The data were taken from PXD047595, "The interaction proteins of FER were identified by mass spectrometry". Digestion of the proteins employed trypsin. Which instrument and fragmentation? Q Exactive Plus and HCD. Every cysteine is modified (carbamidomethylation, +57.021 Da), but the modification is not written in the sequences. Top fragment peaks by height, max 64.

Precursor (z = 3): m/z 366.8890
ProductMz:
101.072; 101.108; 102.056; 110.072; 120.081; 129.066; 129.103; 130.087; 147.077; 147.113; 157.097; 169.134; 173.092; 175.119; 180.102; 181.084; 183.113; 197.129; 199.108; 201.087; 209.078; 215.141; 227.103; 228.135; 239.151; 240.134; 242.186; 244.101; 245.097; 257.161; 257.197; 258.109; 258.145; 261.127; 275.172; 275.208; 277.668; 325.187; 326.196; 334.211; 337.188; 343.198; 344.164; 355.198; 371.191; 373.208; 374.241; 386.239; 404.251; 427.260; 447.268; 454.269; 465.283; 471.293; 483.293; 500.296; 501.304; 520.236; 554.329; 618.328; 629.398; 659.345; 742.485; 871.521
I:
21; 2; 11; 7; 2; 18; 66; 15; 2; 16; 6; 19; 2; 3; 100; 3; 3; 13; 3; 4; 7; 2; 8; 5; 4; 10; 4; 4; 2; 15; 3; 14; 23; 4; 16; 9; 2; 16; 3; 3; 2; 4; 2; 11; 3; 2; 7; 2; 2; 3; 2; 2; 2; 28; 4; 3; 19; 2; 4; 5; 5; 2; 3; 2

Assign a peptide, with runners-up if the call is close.
1) VGAELKPEKK, secure

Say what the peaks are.
| m/z | ion |
|---|---|
| 101.11 | immonium K |
| 102.06 | immonium E |
| 129.10 | a(2) |
| 130.09 | y(1)-NH3 |
| 147.11 | y(1) |
| 157.10 | b(2) |
| 228.14 | b(3) |
| 257.20 | y(2)-H2O |
| 258.11 | int. GAE |
| 275.21 | y(2) |
| 337.19 | int. KPE-H2O |
| 355.20 | int. KPE |
| 371.19 | int. GAEL |
| 386.24 | y(3)-H2O |
| 404.25 | y(3) |
| 427.26 | y(7)-H2O^2+ |
| 483.29 | y(4)-H2O |
| 500.30 | y(9)^2+ |
| 501.30 | y(4) |
| 629.40 | y(5) |
| 742.49 | y(6) |
| 871.52 | y(7) |

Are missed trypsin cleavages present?
1, on the C-terminal side of K9.

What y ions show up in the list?
y1, y2, y3, y4, y5, y6, y7 and y9.